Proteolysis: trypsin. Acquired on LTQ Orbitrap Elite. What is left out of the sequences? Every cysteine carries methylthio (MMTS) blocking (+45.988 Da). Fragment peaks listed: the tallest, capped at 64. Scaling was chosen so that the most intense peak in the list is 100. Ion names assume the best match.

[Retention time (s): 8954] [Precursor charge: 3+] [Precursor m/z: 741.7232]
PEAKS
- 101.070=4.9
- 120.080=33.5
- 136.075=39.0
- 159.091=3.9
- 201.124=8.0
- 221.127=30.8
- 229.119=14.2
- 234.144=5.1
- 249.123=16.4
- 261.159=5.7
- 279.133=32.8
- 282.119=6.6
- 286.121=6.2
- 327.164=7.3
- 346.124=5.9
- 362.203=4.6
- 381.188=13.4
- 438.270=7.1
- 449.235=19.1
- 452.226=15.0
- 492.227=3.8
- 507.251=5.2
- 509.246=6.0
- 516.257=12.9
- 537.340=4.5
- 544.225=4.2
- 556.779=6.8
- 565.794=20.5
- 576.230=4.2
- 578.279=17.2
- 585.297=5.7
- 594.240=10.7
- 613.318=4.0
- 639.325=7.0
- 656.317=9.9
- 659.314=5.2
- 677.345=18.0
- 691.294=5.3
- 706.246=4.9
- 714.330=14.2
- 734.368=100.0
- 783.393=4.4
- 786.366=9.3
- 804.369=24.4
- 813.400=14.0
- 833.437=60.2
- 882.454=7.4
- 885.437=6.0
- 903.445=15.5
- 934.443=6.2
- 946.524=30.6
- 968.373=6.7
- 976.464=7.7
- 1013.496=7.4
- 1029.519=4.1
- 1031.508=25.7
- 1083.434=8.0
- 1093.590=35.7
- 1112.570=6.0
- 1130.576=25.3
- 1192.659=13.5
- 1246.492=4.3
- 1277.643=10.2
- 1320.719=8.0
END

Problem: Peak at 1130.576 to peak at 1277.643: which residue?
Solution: Delta = 147.067; match: phenylalanine (F) (residue mass 147.068).

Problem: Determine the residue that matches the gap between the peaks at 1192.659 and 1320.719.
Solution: The gap amounts to 128.060; the matching residue is glutamine (Q) at residue mass 128.059.

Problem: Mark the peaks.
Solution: imm Q = 101.070, imm F = 120.080, internal-VE-28 = 201.124, a2 = 221.127, internal-VE = 229.119, y2 = 234.144, b2 = 249.123, internal-FL = 261.159, internal-TED = 346.124, y3 = 362.203, internal-PIVQ = 438.270, y4 = 449.235, internal-PIVQV = 537.340, b5-18 = 576.230, y5 = 578.279, b5 = 594.240, y6 = 677.345, b6 = 691.294, y7 = 734.368, b7-18 = 786.366, y8 = 833.437, b8-18 = 885.437, b8 = 903.445, y9 = 946.524, b9-18 = 1013.496, b9 = 1031.508, y10 = 1093.590, b10-18 = 1112.570, b10 = 1130.576, y11 = 1192.659, b11 = 1277.643, y12 = 1320.719

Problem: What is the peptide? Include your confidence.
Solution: TFTEDPIVQVFLVGVESQSK (confidence 99%)

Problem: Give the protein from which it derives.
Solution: H-type lectin domain-containing protein (POCTA_138.1.T0350152, A0A8S1U507, Paramecium octaurelia), residues 138 to 157; it is shared, with other genes numbering 3.

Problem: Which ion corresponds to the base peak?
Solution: m/z 734.368 is due to y7, that is, the last 7 residues (GVESQSK), charge 1+.

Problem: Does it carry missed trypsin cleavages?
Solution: None were missed.

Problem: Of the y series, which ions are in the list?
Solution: y2, y3, y4, y5, y6, y7, y8, y9, y10, y11 and y12.